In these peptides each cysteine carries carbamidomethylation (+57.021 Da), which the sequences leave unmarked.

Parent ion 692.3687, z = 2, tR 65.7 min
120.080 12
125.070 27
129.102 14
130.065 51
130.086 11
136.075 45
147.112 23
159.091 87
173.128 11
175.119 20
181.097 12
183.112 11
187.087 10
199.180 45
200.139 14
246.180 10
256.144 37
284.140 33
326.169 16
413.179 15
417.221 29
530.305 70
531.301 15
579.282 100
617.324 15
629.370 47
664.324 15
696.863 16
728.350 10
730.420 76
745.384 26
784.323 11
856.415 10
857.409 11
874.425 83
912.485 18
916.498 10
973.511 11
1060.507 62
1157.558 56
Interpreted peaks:
* 147.112 = y1
* 246.180 = y2
* 617.324 = y5
* 745.384 = y6
* 874.425 = y7
* 1060.507 = y8
* 1157.558 = y9
* 579.282 = y9^2
* 129.102 = y1-H2O
* 130.086 = y1-NH3
* 728.350 = y6-NH3
* 856.415 = y7-H2O
* 199.180 = a2
* 256.144 = internal PW-CO
* 284.140 = internal PW
* 413.179 = internal PWE
* 784.323 = internal PWEQNE
* 159.091 = Imm-W
Proposed sequence: ILPWEQNEQVK
Conf.: 99%
Could also be: none close
Modified residues: none | Calculated mass: 1382.7194 Da | Error: +2.5 ppm | Bonds covered: 7 of 10 | Organism: Homo sapiens | Neutral mass: 1382.723 Da

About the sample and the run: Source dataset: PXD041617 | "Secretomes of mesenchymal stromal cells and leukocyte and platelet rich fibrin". The origin of the sample is Homo sapiens. Sample details: material: L-PRF conditioned medium; extract: conditioned medium, 3 kDa ultrafiltration. Digest: trypsin. Measured on LTQ Orbitrap Elite (HCD).